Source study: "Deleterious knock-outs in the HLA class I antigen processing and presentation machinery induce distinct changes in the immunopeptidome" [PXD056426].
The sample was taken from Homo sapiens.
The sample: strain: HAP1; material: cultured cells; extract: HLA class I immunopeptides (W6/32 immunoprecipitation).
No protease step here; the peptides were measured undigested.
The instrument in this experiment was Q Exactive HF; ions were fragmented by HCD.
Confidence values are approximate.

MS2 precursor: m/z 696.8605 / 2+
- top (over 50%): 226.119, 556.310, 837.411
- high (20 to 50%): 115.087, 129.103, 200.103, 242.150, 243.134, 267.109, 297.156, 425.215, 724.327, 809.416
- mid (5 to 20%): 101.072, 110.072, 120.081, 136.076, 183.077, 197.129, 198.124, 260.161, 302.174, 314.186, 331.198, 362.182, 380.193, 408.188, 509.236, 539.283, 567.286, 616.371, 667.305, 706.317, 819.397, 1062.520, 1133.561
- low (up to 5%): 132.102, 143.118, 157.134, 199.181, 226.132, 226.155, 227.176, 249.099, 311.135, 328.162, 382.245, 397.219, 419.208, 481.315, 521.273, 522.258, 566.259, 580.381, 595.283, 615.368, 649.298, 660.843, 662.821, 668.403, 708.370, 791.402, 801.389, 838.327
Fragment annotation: y1 132.102, y2 260.161, y3 331.198, y5 556.310, b2 267.109, b3 380.193, b4 509.236, b5 566.259, b6 667.305, b7 724.327, b8 837.411, b8 2+ 419.208, b10 1062.520, b11 1133.561, b11 2+ 567.286, y2-H2O 242.150, y2-NH3 243.134, y5-NH3 539.283, b2-H2O 249.099, b3-H2O 362.182, b6-H2O 649.298, b7-H2O 706.317, b8-H2O 819.397, a8 809.416, internal PQ-CO 198.124, internal QA 200.103, internal PQ 226.119, internal PQA 297.156, internal QAQ 328.162, internal PQAQ 425.215, Q immonium 101.072, H immonium 110.072
Proposed sequence: HEIEGTGLPQAQL, high
Formula: C60H97N17O21
Precursor error: +1.4 ppm
Intensity explained: 78%
Backbone bonds with an ion: 10 of 12
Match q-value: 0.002
From protein: Protein Niban 2 (NIBAN2, Q96TA1)
Protein positions: 46-58
Neutral mass: 1391.706 Da